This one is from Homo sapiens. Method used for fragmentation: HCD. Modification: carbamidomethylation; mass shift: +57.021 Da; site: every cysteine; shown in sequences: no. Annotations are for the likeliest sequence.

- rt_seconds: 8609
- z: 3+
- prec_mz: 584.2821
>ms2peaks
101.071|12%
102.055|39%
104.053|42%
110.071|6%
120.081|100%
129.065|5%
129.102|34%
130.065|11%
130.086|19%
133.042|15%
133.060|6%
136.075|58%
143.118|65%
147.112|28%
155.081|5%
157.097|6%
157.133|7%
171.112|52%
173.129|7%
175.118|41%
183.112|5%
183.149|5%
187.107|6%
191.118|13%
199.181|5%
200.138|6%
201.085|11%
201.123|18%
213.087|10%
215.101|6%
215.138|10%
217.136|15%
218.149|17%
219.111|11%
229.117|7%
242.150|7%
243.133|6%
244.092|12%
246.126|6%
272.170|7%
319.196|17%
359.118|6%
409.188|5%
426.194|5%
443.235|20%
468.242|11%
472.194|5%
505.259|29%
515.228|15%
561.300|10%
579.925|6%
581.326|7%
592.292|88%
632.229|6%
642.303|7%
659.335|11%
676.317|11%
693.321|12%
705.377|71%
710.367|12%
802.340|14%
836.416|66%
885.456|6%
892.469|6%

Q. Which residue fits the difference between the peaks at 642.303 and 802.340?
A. A difference of 160.037 is observed; it matches cysteine (C) with carbamidomethylation, residue mass 160.031.

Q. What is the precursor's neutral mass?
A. 1749.824 Da. Working: subtract the proton mass 1.00728 from the m/z, then multiply by 3.

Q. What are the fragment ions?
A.
  101.071 GA-CO internal
  102.055 immonium E
  104.053 immonium M
  129.065 GA internal
  129.102 y1-H2O
  130.086 y1-NH3
  133.042 immonium C(cam)
  143.118 a2
  147.112 y1
  171.112 b2
  200.138 y2-H2O
  201.123 y2-NH3
  218.149 y2
  229.117 LD internal
  244.092 DGA internal
  319.196 y3
  359.118 DGAD internal
  505.259 y5
  592.292 y6
  642.303 b7
  705.377 y7
  802.340 b8
  836.416 y8

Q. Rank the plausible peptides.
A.
#1 AVLDGADCIMLSGETAK - 99%

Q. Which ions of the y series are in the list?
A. y1, y2, y3, y5, y6, y7 and y8.

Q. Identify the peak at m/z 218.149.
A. m/z 218.149 = y2; the last 2 residues (AK), charge 1+.

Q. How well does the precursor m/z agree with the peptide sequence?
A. The error is -1.9 ppm, given a calculated m/z of 584.2832.